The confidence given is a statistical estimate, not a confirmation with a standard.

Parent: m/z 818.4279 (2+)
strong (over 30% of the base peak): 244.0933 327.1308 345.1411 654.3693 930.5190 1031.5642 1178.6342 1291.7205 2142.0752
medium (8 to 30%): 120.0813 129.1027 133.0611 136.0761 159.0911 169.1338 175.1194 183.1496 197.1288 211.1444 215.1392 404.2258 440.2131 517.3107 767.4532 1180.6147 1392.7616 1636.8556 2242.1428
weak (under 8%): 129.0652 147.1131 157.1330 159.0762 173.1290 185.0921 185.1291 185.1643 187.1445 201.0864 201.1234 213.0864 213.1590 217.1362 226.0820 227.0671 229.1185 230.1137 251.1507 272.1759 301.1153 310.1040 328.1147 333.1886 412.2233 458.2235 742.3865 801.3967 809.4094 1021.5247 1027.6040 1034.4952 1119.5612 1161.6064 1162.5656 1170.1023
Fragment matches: 175.1194 (y(1)); 333.1886 (y(3)); 404.2258 (y(4)); 517.3107 (y(5)); 654.3693 (y(6)); 767.4532 (y(7)); 930.5190 (y(8)); 1031.5642 (y(9)); 1178.6342 (y(10)); 1291.7205 (y(11)); 1392.7616 (y(12)); 244.0933 (b(2)); 345.1411 (b(3)); 458.2235 (b(4)); 1161.6064 (y(10)-NH3); 226.0820 (b(2)-H2O); 227.0671 (b(2)-NH3); 327.1308 (b(3)-H2O); 328.1147 (b(3)-NH3); 440.2131 (b(4)-H2O); 157.1330 (internal-LA-CO); 159.0762 (internal-AS); 185.1291 (internal-LA); 187.1445 (internal-TL-CO); 197.1288 (internal-TL-H2O); 215.1392 (internal-TL); 230.1137 (internal-QT); 251.1507 (internal-LH); 120.0813 (immonium F); 136.0761 (immonium Y)
Potential peptides: {"DQTLFTYLHLAASR": "99%"}
Molecular formula: C74H114N20O22; Monoisotopic mass: 1634.8417 Da; Precursor mass error: -0.2 ppm; Intensity explained: 68%; Protein match: Alanine dehydrogenase (ald2, A0ABY3Z976); Species: Streptomyces rimosus; Observed mass: 1634.841 Da; Residues whose order the peaks leave open: D1-Q2, A12-S13

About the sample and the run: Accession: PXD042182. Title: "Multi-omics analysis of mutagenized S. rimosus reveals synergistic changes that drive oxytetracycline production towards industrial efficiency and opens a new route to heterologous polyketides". Sample origin: Streptomyces rimosus subsp. rimosus. Conditions of this sample: material: cells. Proteins were cut into peptides with trypsin. Acquisition instrument: Q Exactive HF. The peak lists were processed by MaxQuant, which moves fragments of known charge to their 1+ m/z.